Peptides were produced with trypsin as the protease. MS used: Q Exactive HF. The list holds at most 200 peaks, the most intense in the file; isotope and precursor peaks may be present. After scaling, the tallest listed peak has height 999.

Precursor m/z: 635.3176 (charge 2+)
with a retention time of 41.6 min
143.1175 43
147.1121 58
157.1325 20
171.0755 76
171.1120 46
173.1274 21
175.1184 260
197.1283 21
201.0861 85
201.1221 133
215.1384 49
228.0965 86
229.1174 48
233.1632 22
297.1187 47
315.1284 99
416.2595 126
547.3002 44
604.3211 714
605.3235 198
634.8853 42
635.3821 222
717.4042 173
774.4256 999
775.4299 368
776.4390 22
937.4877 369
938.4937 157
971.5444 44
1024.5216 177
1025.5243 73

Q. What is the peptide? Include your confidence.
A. GSTSYGIGMGLAR
Match confidence: 99%

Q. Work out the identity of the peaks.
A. 175.1184 is y1; 416.2595 is y4; 547.3002 is y5; 604.3211 is y6; 717.4042 is y7; 774.4256 is y8; 937.4877 is y9; 1024.5216 is y10; 228.0965 is b3-H2O; 315.1284 is b4-H2O; 143.1175 is internal GI-CO; 171.1120 is internal GI; 605.3235 is y6 isotope; 775.4299 is y8 isotope; 776.4390 is y8 2nd isotope; 938.4937 is y9 isotope; 1025.5243 is y10 isotope

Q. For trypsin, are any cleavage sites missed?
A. Zero missed sites.

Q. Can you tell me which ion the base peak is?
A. The ion observed at m/z 774.4256 is y8. It represents the last 8 residues (GIGMGLAR), charge 1+.

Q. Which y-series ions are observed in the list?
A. y1, y4, y5, y6, y7, y8, y9 and y10.

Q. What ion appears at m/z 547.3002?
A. The peak at m/z 547.3002 belongs to y5, i.e. the last 5 residues (MGLAR), charge 1+.